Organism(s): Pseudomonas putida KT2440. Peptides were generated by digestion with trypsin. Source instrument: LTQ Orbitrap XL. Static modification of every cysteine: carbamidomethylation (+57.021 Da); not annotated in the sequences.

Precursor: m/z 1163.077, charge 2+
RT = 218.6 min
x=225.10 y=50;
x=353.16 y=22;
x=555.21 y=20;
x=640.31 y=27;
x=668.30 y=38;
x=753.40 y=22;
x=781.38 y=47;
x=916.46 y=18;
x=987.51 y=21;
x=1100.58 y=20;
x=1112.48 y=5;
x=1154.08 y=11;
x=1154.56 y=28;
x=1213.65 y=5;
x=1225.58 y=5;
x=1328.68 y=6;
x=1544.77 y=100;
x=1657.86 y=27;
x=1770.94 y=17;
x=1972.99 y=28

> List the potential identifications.
SHQSDLISEDILAYLAQHER (confidence 99%)

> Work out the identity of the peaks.
225.10 = b2 | 353.16 = b3 | 555.21 = b5 | 640.31 = y5 | 668.30 = b6 | 753.40 = y6 | 781.38 = b7 | 916.46 = y7 | 987.51 = y8 | 1100.58 = y9 | 1112.48 = b10 | 1154.08 = p-H2O++ | 1154.56 = p-NH3++ | 1213.65 = y10 | 1225.58 = b11 | 1328.68 = y11 | 1544.77 = y13 | 1657.86 = y14 | 1770.94 = y15 | 1972.99 = y17